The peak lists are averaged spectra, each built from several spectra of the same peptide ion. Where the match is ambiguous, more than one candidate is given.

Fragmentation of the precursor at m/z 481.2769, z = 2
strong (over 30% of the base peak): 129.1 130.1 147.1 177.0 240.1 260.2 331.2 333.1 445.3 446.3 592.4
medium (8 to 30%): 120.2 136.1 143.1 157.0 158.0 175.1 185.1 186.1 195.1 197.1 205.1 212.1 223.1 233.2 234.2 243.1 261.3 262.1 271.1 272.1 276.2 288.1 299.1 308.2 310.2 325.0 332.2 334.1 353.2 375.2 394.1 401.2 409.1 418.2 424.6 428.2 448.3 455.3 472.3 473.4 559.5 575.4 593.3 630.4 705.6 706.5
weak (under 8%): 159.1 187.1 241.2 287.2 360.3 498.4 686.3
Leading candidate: QQLFNALK (confidence 0.99)
Modifications: none
Elemental formula: C44H72N12O12
Theoretical neutral mass: 960.5393 Da
Residues the ladder does not order: none
Fragment annotation:
120.2 immonium F
129.1 y1-H2O
147.1 y1
240.1 b2-NH3
260.2 y2
331.2 y3
353.2 b3-NH3
428.2 y4-NH3
445.3 y4
472.3 p-H2O²⁺
592.4 y5
593.3 y5 iso1
705.6 y6
706.5 y6 iso1

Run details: The sample originates from Zea mays. Acquired with HCD fragmentation. Expect fragment mass errors of up to 0.5 m/z.